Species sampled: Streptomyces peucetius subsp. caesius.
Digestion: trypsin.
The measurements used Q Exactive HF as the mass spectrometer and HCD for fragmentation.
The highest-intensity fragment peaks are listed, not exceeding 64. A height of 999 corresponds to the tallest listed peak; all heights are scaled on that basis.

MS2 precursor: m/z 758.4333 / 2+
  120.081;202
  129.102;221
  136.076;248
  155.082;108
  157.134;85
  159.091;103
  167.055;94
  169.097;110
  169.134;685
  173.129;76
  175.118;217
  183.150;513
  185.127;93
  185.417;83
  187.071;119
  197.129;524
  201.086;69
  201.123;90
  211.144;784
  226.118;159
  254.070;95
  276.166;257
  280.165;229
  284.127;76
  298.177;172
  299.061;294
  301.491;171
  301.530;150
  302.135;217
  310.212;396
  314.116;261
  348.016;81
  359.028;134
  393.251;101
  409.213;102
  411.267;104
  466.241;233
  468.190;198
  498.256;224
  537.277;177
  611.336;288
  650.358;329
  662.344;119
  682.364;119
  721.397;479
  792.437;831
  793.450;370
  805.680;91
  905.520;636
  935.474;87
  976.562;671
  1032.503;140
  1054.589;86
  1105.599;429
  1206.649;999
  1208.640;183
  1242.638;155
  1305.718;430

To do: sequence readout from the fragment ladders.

The precursor m/z of 758.4333 at charge 2+ translates to a neutral mass of 1514.852 Da.

y ions read from the C-terminal end; the starting point is water plus a proton (19.018):
y1 175.118: +156.100 = R
y ion 466.241: +291.123 = possibly Q + Y (order not shown)
y ion 537.277: +71.036 = A
y ion 650.358: +113.081 = L/I
y ion 721.397: +71.039 = A
y ion 792.437: +71.040 = A
y ion 905.520: +113.083 = L/I
y ion 976.562: +71.042 = A
y ion 1105.599: +129.037 = E
y ion 1206.649: +101.050 = T
y ion 1305.718: +99.069 = V
What remains between the final y ion and the whole peptide (MH+)? 210.14 = possibly L/I + P (order not shown)

With a proton (1.007) as the starting point, the b ladder from the N-terminus reads:
b2 211.144: +210.137 = possibly L/I + P (order not shown)
b3 310.212: +99.068 = V
b ion 611.336: +301.124 = possibly D + W (order not shown)

The steps fix <210.137>VTEALAALA<291.123>R, where a mass stands for residues that they leave open. Any L could be I.

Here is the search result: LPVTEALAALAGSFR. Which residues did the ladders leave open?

210.137 Da is LP, whose residues add up to 210.137.
291.123 Da is GSF, whose residues add up to 291.122.
Peptide mass: 1514.846 Da (calculated).

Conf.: near certain, 99%
Peak annotations: 1206.649: y12, 792.437: y8, 211.144: b2, 169.134: int PV-CO, 976.562: y10, 905.520: y9, 197.129: int PV, 183.150: a2, 721.397: y7, 1305.718: y13, 1105.599: y11, 310.212: b3, 650.358: y6, 611.336: b6, 466.241: y4, 280.165: int PVT-H2O, 498.256: int PVTEA, 302.135: int TEA, 175.118: y1, 120.081: imm(F), 537.277: y5, 298.177: int PVT, 393.251: b4-H2O, 185.127: int AL, 201.123: int VT, 157.134: int AL-CO, 173.129: int VT-CO, 201.086: int EA